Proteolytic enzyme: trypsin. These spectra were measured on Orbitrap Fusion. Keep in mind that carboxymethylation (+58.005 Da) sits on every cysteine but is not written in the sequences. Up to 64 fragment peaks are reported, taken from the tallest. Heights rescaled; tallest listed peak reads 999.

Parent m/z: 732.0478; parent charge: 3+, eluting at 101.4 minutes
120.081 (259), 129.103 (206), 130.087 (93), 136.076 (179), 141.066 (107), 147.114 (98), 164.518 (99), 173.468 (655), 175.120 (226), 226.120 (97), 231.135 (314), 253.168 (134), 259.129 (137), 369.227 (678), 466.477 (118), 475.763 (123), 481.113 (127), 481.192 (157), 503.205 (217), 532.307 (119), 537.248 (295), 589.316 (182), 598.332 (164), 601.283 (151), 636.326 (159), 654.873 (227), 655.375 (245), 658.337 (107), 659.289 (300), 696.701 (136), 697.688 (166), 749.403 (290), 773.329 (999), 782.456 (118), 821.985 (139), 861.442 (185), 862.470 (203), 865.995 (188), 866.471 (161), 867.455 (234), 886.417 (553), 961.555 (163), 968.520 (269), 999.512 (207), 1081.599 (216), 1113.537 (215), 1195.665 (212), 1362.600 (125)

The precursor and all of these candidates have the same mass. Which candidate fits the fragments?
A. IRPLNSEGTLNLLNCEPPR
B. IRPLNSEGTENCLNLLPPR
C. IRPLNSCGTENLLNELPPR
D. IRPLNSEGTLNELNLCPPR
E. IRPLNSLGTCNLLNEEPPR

The answer is A.

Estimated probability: 0.99
Matched peaks: 175.120 [y1 +R], 369.227 [y3 +PP], 659.289 [y5 +CE], 773.329 [y6 +N], 886.417 [y7 +L], 999.512 [y8 +L], 1113.537 [y9 +N], 867.455 [b8], 968.520 [b9 +T], 1081.599 [b10 +L], 1195.665 [b11 +N], 598.332 [b11²⁺], 654.873 [b12²⁺ +L], 253.168 [b2-NH3], 475.763 [b9-H2O²⁺], 532.307 [b10-H2O²⁺], 589.316 [b11-H2O²⁺], 655.375 [b12²⁺+i]